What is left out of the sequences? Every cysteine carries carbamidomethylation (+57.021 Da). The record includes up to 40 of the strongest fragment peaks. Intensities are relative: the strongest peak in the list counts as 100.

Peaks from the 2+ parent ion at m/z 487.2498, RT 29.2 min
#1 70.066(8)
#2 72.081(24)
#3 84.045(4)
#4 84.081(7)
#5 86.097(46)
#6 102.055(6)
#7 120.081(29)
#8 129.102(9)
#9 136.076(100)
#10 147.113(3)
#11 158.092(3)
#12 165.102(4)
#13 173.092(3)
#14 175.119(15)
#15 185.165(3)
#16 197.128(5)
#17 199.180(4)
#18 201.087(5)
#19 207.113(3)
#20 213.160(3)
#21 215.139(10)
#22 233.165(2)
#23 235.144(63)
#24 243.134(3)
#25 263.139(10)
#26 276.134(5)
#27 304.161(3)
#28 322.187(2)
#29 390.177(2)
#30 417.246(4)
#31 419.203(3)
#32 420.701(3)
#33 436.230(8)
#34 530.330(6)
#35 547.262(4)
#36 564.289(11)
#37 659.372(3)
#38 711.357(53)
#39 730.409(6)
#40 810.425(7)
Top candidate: YVFQNFR
Probability: 0.99
Other contenders: none
Mods: none
Precursor mass error: +3.4 ppm
Cleavages seen: 6 of 6
Protein: ATPase AAA-type core domain-containing protein (Cthe_2132, A3DHA8)
Protein positions: 5-11
Neutral mass: 972.485 Da
Stretches of unproven order: none
Fragment ions:
175.12 y1 +R
322.19 y2 +F
436.23 y3 +N
564.29 y4 +Q
711.36 y5 +F
810.43 y6 +V
263.14 b2 +YV
158.09 y1-NH3
419.20 y3-NH3
547.26 y4-NH3
235.14 a2
276.13 int. FQ
390.18 int. FQN
72.08 immonium V
84.05 immonium Q-NH3
120.08 immonium F
136.08 immonium Y

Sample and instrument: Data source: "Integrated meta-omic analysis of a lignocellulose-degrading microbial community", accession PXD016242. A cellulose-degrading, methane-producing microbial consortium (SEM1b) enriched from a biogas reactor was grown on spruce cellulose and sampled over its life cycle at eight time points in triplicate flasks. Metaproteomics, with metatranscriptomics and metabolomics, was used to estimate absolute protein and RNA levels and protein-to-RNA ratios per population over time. Sample details: organism: SEM1b microbial consortium (Ruminiclostridium thermocellum, Coprothermobacter proteolyticus, Methanothermobacter thermautotrophicus and others); material: cells from culture; medium: spruce cellulose medium; time: 23 h. The peptides result from digestion with trypsin. Tandem mass spectra were obtained on Q Exactive by means of HCD fragmentation.